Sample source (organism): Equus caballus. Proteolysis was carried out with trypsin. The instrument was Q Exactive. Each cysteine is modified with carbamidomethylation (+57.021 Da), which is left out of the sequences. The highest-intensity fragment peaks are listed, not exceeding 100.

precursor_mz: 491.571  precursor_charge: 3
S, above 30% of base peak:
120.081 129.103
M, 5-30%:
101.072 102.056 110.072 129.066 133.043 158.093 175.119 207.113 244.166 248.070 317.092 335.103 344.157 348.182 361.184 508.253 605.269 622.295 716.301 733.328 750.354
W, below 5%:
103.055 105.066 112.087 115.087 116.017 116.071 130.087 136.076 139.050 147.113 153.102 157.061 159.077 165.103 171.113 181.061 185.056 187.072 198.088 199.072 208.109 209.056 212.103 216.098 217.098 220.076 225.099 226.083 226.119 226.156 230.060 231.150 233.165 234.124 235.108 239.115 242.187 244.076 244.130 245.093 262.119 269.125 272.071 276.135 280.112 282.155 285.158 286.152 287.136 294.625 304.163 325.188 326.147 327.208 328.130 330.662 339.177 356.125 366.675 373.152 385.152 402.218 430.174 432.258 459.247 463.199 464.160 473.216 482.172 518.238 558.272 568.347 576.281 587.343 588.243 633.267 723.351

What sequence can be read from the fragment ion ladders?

The 3+ precursor at m/z 491.571 corresponds to a neutral mass of 1471.691 Da.

y ions, from the C-terminus, starting at water plus a proton (19.018):
y1 175.119: +156.101 = R
y2 304.163: +129.044 = E
y3 361.184: +57.021 = G
y4 508.253: +147.069 = F
y5 622.295: +114.042 = N
y6 750.354: +128.059 = Q
Mass difference, last y ion to MH+: 722.34 = a stretch that the mass alone does not identify

b ions: N-terminus first, starting mass one proton (1.007):
b2 242.187: +241.180 = perhaps K + L/I (order unknown)
b3 402.218: +160.031 = C(+57.02)
b5 576.281: +174.063 = maybe S + S
b6 723.351: +147.070 = F

The steps fix <gap 241.180>C<gap 174.063>FQNFGER, where a mass stands for residues that they leave open.

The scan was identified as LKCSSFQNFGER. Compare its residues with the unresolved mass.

The gap of 241.180 is LK, calculated 241.179.
The gap of 174.063 is SS, calculated 174.064.
The whole peptide comes to 1471.688 Da, against 1471.691 measured.

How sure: 0.98
Fragment matches: imm(F) = 120.081, y1 = 175.119, y3 = 361.184, y5 = 622.295, y4 = 508.253, imm(Q) = 101.072, y6-NH3 = 733.328, y5-NH3 = 605.269, imm(C(cam)) = 133.043, y1-NH3 = 158.093, int CSS-H2O = 317.092, int CS = 248.070, imm(E) = 102.056, y3-NH3 = 344.157, int CSS = 335.103, int SF-CO = 207.113, y6 = 750.354, y2 = 304.163, b2 = 242.187, int NF-CO = 234.124, imm(R-NH3) = 112.087, int GE-CO = 159.077, int CS-H2O = 230.060, b5 = 576.281, b3 = 402.218, int GE = 187.072, int NF = 262.119, int CS-CO = 220.076, int KCSS = 463.199, int SF-H2O = 217.098, int SF = 235.108, y2-H2O = 286.152, b5-H2O = 558.272, int CSSF = 482.172, b6 = 723.351, y2-NH3 = 287.136, int FQ = 276.135, y6-H2O^2 = 366.675